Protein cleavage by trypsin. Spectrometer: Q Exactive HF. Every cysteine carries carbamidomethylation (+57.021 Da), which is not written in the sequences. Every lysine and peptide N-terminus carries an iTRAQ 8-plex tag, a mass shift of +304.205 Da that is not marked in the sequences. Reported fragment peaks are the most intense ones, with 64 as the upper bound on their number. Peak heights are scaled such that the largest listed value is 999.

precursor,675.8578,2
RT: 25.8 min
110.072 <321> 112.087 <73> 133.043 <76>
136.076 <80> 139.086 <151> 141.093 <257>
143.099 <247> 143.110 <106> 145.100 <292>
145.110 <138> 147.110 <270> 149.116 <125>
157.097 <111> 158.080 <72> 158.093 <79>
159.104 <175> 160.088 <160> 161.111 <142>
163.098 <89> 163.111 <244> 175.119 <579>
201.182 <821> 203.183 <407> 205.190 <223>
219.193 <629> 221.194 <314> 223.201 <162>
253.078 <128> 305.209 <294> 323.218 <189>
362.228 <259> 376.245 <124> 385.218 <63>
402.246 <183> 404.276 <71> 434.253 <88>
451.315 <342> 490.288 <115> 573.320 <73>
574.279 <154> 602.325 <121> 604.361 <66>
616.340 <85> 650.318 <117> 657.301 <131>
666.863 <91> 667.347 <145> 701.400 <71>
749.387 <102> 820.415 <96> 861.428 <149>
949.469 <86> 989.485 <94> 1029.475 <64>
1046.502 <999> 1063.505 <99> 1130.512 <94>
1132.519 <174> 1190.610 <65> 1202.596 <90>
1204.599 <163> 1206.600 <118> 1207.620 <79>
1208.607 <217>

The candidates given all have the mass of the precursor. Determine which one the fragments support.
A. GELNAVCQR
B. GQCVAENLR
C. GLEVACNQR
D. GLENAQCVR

Candidate B: GQCVAENLR. b and y ion matches: 4 for A, 13 for B, 4 for C and 4 for D.

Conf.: confident, 99%
Peaks accounted for:
112.087	immonium R-NH3
133.043	immonium C(cam)
158.093	y1-NH3+
175.119	y1+
362.228	b1+
385.218	y3-NH3+
402.246	y3+
490.288	b2+
602.325	y5+
650.318	b3+
666.863	prec-H2O++
667.347	prec-NH3++
701.400	y6+
749.387	b4+
820.415	b5+
861.428	y7+
949.469	b6+
989.485	y8+
1046.502	b7-NH3+
1063.505	b7+